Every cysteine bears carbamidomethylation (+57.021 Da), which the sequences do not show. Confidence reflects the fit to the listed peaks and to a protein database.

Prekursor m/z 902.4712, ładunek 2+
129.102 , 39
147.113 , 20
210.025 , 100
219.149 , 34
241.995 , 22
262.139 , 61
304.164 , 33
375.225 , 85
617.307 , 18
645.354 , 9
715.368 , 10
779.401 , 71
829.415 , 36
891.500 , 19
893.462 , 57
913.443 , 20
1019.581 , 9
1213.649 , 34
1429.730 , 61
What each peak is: 129.10 y1-H2O, 147.11 y1, 219.15 a2, 262.14 y2, 304.16 b3, 375.23 y3, 645.35 y6, 715.37 b14++, 779.40 y15++, 829.42 b16++, 891.50 y8, 893.46 precursor-H2O++, 913.44 b9, 1019.58 y9, 1213.65 y11, 1429.73 b14
Assignment: VFGATDGHKFVNGVLDK (prob. 99%)
Modified residues: none; Monoisotopic mass: 1802.9315 Da; Error: -2.0 ppm; Explained intensity: 81%; Bond coverage: 9 of 16; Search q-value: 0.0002; Protein: Transcription antitermination protein NusB (nusB, Q88QH5); Order taken from the database: V1-F2, A4-D6, G7-H8, F10-V11, N12-V14

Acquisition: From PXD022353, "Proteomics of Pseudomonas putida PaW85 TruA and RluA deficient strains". Sample source (organism): Pseudomonas putida KT2440. The study asks how loss of the tRNA pseudouridine synthases TruA or RluA changes the proteome of Pseudomonas putida, in relation to an elevated mutation frequency. Wild-type, truA deletion and rluA deletion strains were grown in three independent cultures each to mid-log phase and compared by label-free whole-cell proteomics. Conditions of this sample: strain: PaW85 (KT2440 isogenic); material: whole cells; genotype: wild type; medium: M9 glucose + casamino acids; time: mid-log phase. Proteolytic enzyme: trypsin. Mass spectrometer: LTQ Orbitrap XL.